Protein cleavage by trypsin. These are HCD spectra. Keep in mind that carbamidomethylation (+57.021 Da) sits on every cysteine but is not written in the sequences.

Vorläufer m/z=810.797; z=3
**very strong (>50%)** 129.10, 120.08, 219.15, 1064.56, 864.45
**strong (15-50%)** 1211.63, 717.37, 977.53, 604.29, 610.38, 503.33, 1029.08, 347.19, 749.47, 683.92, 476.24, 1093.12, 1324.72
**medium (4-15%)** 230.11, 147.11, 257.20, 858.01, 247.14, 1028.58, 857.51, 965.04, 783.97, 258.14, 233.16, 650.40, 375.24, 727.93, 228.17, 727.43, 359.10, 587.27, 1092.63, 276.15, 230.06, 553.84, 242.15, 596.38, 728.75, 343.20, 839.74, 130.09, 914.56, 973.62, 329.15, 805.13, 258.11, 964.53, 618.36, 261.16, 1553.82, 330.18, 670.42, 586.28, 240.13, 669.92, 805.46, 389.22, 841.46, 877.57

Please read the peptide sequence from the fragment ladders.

Taking the precursor at m/z 810.797 with its charge of 3+, we get a neutral mass of 2429.369 Da.

Starting from water plus a proton (19.018), the y series reads from the C-terminus:
y1 147.11: +128.09 = K
y2 276.15: +129.04 = E
y3 347.19: +71.04 = A
y4 476.24: +129.05 = E
y5 604.29: +128.05 = Q
y6 717.37: +113.08 = L/I
y7 864.45: +147.08 = F
y8 977.53: +113.08 = L/I
y9 1064.56: +87.03 = S
y10 1211.63: +147.07 = F
y11 1324.72: +113.09 = L/I
y13 1553.82: +229.10 = a mass that would fit Q + T
What remains between the final y ion and the whole peptide (MH+)? 876.56 = a gap (residues unknown)

Starting from a proton (1.007), the b series reads from the N-terminus:
b2 247.14: +246.13 = a mass that would fit F + V
b3 375.24: +128.10 = K
b4 503.33: +128.09 = K
b5 650.40: +147.07 = F
b6 749.47: +99.07 = V
b7 877.57: +128.10 = K

These steps get as far as [246.13 Da]KKFVK[229.10 Da]LFSLFLQEAEK, leaving the gaps open. Leu and Ile weigh the same, so both are written L.

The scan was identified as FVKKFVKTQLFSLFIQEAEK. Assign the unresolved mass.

Gap 246.13 -> FV (246.137)
Gap 229.10 -> TQ (229.106)
Calculated mass 2429.372 Da; observed 2429.369 Da.

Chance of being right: 99%
What each peak is: 120.08 imm. F | 129.10 y1-H2O+ | 130.09 y1-NH3+ | 147.11 y1+ | 219.15 a2+ | 228.17 int(VK) | 230.11 int(TQ) | 233.16 int(LF-CO) | 242.15 int(QL) | 247.14 b2+ | 257.20 int(KK) | 258.11 int(QE) | 258.14 y2-H2O+ | 261.16 int(LF) | 276.15 y2+ | 329.15 int(QEA) | 343.20 int(TQL) | 347.19 y3+ | 375.24 b3+ | 389.22 int(QLF) | 476.24 y4+ | 503.33 b4+ | 553.84 b9++ | 586.28 y5-H2O+ | 587.27 y5-NH3+ | 604.29 y5+ | 610.38 b10++ | 650.40 b5+ | 683.92 b11++ | 717.37 y6+ | 727.43 b12++ | 727.93 b12++ iso1 | 728.75 y18+++ | 749.47 b6+ | 783.97 b13++ | 841.46 y14++ | 857.51 b14++ | 858.01 b14++ iso1 | 864.45 y7+ | 877.57 b7+ | 964.53 y16++ | 965.04 y16++ iso1 | 977.53 y8+ | 1028.58 y17++ | 1029.08 y17++ iso1 | 1064.56 y9+ | 1092.63 y18++ | 1093.12 y18++ iso1 | 1211.63 y10+ | 1324.72 y11+ | 1553.82 y13+